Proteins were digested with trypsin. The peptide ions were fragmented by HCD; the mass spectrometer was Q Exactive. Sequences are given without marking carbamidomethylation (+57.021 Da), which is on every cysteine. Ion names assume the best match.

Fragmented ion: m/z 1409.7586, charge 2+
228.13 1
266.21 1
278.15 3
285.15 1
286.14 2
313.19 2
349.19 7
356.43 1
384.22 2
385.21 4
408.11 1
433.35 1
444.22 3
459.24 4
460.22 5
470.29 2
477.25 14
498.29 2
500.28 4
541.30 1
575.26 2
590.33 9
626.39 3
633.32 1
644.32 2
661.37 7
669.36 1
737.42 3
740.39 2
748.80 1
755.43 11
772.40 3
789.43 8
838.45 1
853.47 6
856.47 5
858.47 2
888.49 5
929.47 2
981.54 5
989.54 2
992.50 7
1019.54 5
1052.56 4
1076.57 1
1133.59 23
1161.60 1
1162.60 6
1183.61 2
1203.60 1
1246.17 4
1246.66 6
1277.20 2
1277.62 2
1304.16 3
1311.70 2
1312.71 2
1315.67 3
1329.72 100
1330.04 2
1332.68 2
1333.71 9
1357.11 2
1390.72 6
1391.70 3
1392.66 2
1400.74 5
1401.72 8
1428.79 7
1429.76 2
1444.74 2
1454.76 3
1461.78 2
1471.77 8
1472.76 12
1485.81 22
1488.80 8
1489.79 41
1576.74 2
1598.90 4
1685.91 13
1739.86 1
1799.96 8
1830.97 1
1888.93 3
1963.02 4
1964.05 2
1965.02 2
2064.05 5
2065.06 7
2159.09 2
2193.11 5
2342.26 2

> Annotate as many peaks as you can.
278.15 → y2+ +MK
349.19 → y3+ +A
477.25 → y4+ +Q
590.33 → y5+ +I
661.37 → y6+ +A
789.43 → y7+ +Q
888.49 → y8+ +V
989.54 → y9+ +T
1076.57 → y10+ +S
1329.72 → y13+ +PVG
1428.79 → y14+ +V
1485.81 → y15+ +G
1598.90 → y16+ +L
1799.96 → y18+ +NS
1963.02 → y19+ +Y
2064.05 → y20+ +T
2193.11 → y21+ +E
1246.17 → y24++ +GLK
385.21 → b4+
498.29 → b5+ +L
626.39 → b6+ +K
755.43 → b7+ +E
856.47 → b8+ +T
1019.54 → b9+ +Y
1133.59 → b10+ +N
1333.71 → b12+ +SL
1390.72 → b13+ +G
1489.79 → b14+ +V
1685.91 → b16+ +PV
2342.26 → b23+
459.24 → y4-H2O+
460.22 → y4-NH3+
772.40 → y7-NH3+
1311.70 → y13-H2O+
1312.71 → y13-NH3+
737.42 → b7-H2O+
838.45 → b8-H2O+
1203.60 → b11-NH3+
1315.67 → b12-H2O+
1471.77 → b14-H2O+
1472.76 → b14-NH3+
1461.78 → a14+
1400.74 → p-H2O++
228.13 → int(VQ)
286.14 → int(LN(deam)G)
313.19 → int(QAI)
384.22 → int(AIQA)
541.30 → int(PVGSTV)
2065.06 → y20+ 13C

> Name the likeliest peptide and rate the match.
{"VLN(deam)GLKETYNSLGVPVGSTVQAIQAMK": "85%"}